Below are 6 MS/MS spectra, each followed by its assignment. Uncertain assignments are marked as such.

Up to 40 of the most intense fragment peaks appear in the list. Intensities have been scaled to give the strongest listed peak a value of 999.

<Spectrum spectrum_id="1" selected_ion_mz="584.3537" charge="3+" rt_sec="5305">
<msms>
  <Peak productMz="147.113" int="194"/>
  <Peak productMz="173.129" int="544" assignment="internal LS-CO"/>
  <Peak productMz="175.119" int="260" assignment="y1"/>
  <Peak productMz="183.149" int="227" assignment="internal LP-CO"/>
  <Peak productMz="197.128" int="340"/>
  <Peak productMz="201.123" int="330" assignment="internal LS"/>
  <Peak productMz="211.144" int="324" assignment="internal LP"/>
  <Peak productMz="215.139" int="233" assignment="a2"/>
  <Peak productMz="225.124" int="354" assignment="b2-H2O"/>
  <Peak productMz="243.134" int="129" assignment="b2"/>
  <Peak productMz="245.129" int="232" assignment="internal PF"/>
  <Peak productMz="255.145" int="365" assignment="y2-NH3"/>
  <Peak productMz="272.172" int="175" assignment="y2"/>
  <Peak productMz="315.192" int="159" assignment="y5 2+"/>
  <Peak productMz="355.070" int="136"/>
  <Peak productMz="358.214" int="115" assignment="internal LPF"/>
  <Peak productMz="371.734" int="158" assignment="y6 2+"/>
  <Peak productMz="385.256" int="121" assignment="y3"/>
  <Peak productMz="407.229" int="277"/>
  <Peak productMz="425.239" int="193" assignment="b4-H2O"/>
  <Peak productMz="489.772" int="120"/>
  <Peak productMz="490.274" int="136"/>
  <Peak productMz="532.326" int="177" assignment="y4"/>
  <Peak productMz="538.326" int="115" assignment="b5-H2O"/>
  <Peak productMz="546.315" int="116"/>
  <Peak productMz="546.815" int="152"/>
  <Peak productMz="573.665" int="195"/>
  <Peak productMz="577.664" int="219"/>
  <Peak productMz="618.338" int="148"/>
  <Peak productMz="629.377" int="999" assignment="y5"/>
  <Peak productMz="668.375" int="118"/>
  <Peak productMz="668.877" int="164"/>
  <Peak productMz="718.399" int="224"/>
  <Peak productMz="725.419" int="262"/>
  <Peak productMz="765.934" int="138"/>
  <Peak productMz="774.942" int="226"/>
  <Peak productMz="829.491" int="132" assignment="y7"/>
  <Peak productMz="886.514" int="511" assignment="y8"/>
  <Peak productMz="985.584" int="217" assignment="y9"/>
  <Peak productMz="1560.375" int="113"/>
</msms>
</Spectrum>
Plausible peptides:
- (ac)-SLLSLPLVGSLPFLPR (0.99)
From protein: Steroid 17-alpha-hydroxylase/17,20 lyase (CYP17A1, P05093)

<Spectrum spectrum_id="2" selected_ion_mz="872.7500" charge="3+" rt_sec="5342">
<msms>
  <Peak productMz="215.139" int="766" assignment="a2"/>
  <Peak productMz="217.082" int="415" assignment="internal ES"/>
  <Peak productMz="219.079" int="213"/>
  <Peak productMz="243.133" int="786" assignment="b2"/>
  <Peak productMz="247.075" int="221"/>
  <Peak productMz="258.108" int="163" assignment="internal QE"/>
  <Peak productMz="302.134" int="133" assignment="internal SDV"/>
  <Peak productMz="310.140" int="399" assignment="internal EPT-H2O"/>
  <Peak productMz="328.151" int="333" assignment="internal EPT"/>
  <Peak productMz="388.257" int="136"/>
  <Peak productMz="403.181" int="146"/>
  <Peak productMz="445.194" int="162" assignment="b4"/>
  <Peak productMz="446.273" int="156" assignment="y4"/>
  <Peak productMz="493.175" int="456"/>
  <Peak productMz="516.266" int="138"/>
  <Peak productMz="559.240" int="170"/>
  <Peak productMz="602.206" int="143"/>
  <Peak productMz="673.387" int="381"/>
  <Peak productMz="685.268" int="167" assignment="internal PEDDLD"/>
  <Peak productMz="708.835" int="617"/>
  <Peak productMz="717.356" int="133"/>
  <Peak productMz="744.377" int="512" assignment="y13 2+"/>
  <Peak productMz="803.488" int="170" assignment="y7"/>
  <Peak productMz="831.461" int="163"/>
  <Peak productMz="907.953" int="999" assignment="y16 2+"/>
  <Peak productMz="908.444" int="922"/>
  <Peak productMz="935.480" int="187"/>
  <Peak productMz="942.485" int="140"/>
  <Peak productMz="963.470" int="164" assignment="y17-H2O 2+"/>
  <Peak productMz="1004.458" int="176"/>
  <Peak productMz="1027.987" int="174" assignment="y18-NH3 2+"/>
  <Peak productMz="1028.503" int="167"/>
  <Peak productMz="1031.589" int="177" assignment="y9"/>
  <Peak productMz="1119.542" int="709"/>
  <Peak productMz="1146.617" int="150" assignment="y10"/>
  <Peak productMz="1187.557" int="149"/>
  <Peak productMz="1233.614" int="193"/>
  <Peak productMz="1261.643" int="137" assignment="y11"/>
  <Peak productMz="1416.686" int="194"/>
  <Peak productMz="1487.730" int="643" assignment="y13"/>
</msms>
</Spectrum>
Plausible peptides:
- IESDVQEPTEPEDDLDIMLGNKK via the M+1 peak (0.60)
- IESDVQ(deam)EPTEPEDDLDIMLGNKK (0.30)
The 1 Da shift has two readings: isotope or deamidation.
From protein: Eukaryotic translation initiation factor 2 subunit 2 (EIF2S2, P20042)

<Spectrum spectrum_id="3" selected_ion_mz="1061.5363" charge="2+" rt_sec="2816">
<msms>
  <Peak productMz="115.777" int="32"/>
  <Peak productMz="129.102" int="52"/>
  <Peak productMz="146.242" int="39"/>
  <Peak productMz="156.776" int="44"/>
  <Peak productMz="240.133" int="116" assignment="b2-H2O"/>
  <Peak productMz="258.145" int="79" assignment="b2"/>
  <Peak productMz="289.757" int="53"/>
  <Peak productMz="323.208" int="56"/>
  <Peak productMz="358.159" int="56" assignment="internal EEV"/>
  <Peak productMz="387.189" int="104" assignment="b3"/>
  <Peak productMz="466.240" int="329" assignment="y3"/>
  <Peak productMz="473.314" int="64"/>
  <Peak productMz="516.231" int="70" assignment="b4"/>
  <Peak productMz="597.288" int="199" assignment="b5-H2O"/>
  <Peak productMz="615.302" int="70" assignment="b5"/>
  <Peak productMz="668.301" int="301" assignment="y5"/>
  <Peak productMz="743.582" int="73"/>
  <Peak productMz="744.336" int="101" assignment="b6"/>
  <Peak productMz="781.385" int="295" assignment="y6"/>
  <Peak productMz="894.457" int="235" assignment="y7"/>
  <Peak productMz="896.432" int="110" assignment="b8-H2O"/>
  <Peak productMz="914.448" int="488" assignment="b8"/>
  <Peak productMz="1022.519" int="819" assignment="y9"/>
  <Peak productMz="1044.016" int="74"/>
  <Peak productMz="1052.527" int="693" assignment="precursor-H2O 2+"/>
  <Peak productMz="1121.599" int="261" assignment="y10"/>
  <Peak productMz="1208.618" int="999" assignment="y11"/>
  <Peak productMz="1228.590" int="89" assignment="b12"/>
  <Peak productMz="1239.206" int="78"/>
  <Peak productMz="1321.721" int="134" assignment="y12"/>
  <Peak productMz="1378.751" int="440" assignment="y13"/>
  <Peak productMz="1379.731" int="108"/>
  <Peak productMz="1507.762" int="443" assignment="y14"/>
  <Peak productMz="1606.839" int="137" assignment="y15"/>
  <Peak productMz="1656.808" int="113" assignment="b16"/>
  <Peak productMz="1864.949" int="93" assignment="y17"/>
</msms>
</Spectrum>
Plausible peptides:
- EKEEVEGISVGAILSDYQR (0.99)
From protein: Diphthine--ammonia ligase (DPH6, Q7L8W6)

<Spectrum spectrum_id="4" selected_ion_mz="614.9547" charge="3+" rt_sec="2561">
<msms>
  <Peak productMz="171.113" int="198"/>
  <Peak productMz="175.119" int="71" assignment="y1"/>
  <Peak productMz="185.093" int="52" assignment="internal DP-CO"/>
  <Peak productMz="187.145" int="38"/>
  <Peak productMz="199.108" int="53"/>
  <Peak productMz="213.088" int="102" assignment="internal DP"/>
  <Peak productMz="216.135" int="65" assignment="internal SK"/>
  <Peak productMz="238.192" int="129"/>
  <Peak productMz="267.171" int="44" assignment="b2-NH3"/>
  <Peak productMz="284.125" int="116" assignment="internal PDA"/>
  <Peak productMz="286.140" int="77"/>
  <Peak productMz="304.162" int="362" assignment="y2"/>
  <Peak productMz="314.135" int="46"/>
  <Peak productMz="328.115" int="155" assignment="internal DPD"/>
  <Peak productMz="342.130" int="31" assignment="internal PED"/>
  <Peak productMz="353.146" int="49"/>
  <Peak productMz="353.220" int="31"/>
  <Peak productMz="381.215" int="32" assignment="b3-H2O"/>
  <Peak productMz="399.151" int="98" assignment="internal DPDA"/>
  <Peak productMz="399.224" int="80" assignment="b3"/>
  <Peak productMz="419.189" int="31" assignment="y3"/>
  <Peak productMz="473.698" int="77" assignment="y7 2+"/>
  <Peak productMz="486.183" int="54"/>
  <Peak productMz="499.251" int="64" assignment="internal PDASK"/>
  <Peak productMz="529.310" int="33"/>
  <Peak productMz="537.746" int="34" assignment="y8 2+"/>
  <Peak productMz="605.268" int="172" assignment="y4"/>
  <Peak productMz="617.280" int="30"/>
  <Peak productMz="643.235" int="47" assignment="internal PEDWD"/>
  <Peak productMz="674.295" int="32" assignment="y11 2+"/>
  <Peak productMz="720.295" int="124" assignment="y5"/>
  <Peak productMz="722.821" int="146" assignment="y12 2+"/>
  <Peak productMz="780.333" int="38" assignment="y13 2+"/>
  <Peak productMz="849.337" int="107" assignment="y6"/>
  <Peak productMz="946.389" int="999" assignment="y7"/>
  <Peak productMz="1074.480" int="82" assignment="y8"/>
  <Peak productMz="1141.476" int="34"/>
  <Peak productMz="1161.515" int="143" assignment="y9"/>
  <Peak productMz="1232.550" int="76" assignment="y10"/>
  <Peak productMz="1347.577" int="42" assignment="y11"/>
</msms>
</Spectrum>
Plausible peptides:
- (ac)-IKDPDASKPEDWDER (0.99)
From protein: Calreticulin (CALR, P27797)

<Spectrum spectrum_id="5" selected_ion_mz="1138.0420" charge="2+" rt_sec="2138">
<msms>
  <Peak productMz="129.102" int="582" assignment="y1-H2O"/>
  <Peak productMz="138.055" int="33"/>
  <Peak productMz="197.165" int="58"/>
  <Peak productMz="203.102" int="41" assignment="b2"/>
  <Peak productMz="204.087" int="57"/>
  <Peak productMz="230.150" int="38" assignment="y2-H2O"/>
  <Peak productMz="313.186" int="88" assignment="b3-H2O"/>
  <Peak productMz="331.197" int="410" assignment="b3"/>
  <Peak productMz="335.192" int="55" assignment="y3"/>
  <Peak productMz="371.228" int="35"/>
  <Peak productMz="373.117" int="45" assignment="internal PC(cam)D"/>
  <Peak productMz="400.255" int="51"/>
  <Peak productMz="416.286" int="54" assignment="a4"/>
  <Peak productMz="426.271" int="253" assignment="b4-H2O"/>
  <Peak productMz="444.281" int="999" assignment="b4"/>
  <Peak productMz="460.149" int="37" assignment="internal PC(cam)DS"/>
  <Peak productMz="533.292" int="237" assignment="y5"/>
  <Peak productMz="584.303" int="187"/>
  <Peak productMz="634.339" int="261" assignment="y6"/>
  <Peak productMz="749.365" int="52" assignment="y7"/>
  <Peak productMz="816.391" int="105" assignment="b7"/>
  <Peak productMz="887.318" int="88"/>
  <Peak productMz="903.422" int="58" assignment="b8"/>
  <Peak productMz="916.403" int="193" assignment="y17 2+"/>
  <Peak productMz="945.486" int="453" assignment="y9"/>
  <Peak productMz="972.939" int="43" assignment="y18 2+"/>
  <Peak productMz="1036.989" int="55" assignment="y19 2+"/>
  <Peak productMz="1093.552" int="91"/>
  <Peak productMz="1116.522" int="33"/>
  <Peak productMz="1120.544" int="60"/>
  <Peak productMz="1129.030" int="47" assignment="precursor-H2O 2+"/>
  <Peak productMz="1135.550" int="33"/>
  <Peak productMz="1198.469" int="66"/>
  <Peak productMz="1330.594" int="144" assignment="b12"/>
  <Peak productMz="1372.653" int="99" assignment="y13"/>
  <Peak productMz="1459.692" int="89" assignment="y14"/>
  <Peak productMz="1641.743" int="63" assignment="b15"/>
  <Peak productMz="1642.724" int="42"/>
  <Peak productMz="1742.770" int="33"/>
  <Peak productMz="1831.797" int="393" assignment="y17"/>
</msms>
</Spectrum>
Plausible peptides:
- TTKIPC(cam)DSPQSDPVDTPTSTK (0.99)
From protein: Proliferation marker protein Ki-67 (MKI67, P46013)

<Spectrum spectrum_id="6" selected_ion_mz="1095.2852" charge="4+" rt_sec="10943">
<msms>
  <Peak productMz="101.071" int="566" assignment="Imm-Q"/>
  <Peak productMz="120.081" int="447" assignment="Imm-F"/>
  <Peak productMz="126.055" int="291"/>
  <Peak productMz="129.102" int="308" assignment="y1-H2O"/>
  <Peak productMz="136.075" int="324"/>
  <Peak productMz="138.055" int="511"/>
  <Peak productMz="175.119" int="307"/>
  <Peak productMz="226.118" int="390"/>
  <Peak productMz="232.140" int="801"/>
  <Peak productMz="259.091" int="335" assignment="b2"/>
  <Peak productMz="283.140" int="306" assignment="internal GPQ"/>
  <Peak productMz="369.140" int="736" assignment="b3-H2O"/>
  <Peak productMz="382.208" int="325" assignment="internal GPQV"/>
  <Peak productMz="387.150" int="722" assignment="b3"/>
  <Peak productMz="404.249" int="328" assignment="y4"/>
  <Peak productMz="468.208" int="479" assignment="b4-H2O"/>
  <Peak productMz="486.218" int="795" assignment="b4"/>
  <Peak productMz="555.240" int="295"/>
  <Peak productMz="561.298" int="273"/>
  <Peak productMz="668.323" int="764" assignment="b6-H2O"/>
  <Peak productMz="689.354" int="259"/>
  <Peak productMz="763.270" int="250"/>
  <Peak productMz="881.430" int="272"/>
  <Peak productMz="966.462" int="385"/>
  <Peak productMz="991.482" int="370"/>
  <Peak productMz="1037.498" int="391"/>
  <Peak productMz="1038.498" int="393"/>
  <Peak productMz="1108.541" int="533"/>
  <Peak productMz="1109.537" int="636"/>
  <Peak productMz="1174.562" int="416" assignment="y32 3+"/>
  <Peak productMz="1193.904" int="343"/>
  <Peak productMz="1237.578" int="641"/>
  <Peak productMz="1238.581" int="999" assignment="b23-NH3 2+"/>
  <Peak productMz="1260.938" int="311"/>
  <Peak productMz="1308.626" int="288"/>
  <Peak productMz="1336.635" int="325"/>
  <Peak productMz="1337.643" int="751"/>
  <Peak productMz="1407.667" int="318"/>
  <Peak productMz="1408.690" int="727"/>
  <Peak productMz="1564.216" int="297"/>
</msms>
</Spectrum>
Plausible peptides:
- EEQVISLGPQVAEGENVFGVC(cam)HIFASFNDTFVHVTDLSGK via the M+1 peak (0.55)
- anything else (0.45)

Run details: The origin of the sample is Homo sapiens. Protease for the digest: trypsin. Dissociation method: HCD.